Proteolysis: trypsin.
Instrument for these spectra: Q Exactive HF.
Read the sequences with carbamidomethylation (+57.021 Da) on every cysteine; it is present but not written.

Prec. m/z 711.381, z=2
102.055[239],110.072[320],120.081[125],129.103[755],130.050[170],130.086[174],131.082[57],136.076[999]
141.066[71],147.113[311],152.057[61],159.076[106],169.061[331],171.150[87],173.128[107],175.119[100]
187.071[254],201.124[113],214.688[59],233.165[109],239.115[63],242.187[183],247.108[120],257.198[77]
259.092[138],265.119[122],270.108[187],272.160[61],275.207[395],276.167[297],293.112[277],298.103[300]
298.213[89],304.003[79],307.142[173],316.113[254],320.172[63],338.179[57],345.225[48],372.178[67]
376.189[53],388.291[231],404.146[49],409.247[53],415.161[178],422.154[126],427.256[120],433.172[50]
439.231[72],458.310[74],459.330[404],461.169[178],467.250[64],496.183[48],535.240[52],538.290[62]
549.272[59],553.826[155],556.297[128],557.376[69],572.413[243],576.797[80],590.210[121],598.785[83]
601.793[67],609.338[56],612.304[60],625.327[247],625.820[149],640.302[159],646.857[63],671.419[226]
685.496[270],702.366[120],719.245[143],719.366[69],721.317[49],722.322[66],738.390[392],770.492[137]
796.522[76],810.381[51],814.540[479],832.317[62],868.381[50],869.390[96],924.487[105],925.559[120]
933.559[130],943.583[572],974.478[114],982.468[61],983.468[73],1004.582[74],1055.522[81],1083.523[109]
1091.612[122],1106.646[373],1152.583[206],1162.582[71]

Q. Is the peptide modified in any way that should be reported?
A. None.

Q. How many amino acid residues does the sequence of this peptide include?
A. Residue count: 12.

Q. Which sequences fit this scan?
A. EGEYEELLALKK
Confidence: 0.99

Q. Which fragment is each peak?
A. 147.113 [y1] | 275.207 [y2] | 388.291 [y3] | 459.330 [y4] | 572.413 [y5] | 685.496 [y6] | 814.540 [y7] | 943.583 [y8] | 1106.646 [y9] | 553.826 [y9(2+)] | 646.857 [y11(2+)] | 187.071 [b2] | 316.113 [b3] | 129.103 [y1-H2O] | 130.086 [y1-NH3] | 257.198 [y2-H2O] | 796.522 [y7-H2O] | 609.338 [y10-H2O(2+)] | 169.061 [b2-H2O] | 298.103 [b3-H2O] | 461.169 [b4-H2O] | 590.210 [b5-H2O] | 719.245 [b6-H2O] | 102.055 [a1] | 159.076 [a2] | 242.187 [LK internal] | 259.092 [EE internal] | 265.119 [EY-CO internal] | 293.112 [EY internal] | 298.213 [LLA internal] | 372.178 [EEL internal] | 404.146 [EYE-H2O internal] | 422.154 [EYE internal] | 427.256 [ELLA internal] | 535.240 [YEEL internal] | 136.076 [immonium Y]
Apparently also in the isolation window: SAIFHENDKSAYVNVLVAR, 3+, precursor 711.71. Ions: 175.119 [y1] | 272.160 [b3] | 345.225 [y3] | 458.310 [y4] | 557.376 [y5] | 671.419 [y6] | 770.492 [y7]